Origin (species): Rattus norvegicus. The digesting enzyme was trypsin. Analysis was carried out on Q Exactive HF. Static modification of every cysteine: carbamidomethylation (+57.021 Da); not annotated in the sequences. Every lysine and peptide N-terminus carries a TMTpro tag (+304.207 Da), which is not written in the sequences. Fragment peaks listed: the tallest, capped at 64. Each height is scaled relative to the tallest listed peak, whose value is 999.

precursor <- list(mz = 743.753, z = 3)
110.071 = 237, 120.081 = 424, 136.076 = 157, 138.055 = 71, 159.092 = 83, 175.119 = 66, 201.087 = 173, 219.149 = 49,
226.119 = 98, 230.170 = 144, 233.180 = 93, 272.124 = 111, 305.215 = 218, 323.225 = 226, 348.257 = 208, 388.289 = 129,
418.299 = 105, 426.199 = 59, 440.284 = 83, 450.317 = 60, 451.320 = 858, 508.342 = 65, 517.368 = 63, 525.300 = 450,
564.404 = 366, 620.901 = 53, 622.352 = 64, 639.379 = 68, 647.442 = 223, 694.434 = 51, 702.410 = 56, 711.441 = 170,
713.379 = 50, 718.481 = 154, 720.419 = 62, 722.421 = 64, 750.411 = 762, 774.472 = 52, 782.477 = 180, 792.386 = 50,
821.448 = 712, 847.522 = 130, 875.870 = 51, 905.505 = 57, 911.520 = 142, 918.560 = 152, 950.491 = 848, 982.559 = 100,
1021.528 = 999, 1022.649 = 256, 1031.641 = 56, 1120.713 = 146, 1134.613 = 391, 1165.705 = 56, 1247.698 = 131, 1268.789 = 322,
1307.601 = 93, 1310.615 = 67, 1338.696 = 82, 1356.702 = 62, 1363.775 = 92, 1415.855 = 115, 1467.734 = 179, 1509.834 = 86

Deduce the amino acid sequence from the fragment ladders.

Precursor m/z 743.753, charge 3+, neutral mass 2228.237 Da.

The y ions, taken from the C-terminus, build up from water plus a proton (19.018):
y1 451.320: +432.302 = K(+304.21)
y2 564.404: +113.084 = L/I
y3 711.441: +147.037 = M(+15.99)
y4 782.477: +71.036 = A
y5 911.520: +129.043 = E
y6 982.559: +71.039 = A
Intact peptide (MH+) less the final y ion: 1246.69 = unidentified residues

The b ladder begins at 1.007 (a proton) and is read from the N-terminus:
b2 525.300: +524.293 = a gap that may be G + Y, after taking off the terminal +304.21 (this step gives no order)
b3 622.352: +97.052 = P
b4 750.411: +128.059 = Q
b5 821.448: +71.037 = A
b6 950.491: +129.043 = E
b7 1021.528: +71.037 = A
b8 1134.613: +113.085 = L/I
b9 1247.698: +113.085 = L/I

Partial sequence: {524.293}PQAEALLAEAM[Oxidation]LK. Read L as L or I.

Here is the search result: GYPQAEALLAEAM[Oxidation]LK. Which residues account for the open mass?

[TMTpro]-GY weighs 524.292, for the gap of 524.293.
Its calculated mass is 2228.237 Da, and the precursor gives 2228.237.

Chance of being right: 0.99
Peak identities:
136.08  immonium Y
201.09  int. AE
226.12  int. PQ
272.12  int. AEA
305.22  tag ion
426.20  int. PQAE
451.32  y1
525.30  b2
564.40  y2
622.35  b3
647.44  y3-CH4SO
711.44  y3
718.48  y4-CH4SO
722.42  a4
750.41  b4
782.48  y4
821.45  b5
847.52  y5-CH4SO
911.52  y5
918.56  y6-CH4SO
950.49  b6
982.56  y6
1021.53  b7
1031.64  y7-CH4SO
1134.61  b8
1247.70  b9